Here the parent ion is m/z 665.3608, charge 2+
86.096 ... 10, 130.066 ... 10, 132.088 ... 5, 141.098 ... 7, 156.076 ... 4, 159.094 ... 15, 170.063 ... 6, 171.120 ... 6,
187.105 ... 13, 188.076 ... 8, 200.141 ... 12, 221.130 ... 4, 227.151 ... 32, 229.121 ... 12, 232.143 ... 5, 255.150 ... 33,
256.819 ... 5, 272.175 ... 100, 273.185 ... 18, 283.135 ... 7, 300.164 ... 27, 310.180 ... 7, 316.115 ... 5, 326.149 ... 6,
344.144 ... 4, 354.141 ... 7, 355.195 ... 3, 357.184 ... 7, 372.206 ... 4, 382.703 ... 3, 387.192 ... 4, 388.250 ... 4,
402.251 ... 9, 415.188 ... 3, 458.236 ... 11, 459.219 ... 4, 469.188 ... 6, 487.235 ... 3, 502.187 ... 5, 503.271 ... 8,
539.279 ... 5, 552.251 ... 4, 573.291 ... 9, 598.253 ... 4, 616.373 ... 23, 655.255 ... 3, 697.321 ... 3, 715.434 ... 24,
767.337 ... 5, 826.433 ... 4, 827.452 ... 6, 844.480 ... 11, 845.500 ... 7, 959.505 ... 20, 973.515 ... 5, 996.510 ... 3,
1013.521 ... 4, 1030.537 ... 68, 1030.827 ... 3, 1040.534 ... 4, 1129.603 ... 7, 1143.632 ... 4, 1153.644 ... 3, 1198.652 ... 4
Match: WIADEVLTGLGR
Probability correct: 0.99
PTMs: none | Elemental formula: C60H96N16O18 | Calculated monoisotopic mass: 1328.7089 Da | Precursor error: -1.4 ppm | Intensity explained: 53% | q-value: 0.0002 | Protein match: Ornithine aminotransferase, mitochondrial (410582, A0A7M7IW91) | Neutral mass: 1328.707 Da | Specificity: one end was not made by the enzyme
Identified fragments:
| m/z | ion |
|---|---|
| 272.18 | a2 |
| 1030.54 | y10 |
| 300.16 | b2 |
| 715.43 | y7 |
| 616.37 | y6 |
| 959.51 | y9 |
| 159.09 | imm. W |
| 229.12 | internal-EV |
| 844.48 | y8 |
| 86.10 | imm. L/I |
| 402.25 | y4 |
| 503.27 | y5 |
| 827.45 | b7 |
| 316.12 | internal-ADE |
| 232.14 | y2 |
| 1143.63 | y11 |
| 1013.52 | y10-NH3 |
| 344.14 | internal-DEV |

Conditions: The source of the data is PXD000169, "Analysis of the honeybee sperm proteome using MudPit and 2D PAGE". Organism(s): Apis mellifera. The study catalogues the proteins of honeybee sperm. Sperm was separated from seminal fluid of pooled ejaculates from sexually mature males and analysed by 2D PAGE with LC-MS of spots and by gel-free MudPIT. Sample details: material: sperm; time: adult male, 2-3 weeks after emergence; method: MudPIT, strong cation exchange then C18, Agilent QTOF. The protease used was trypsin.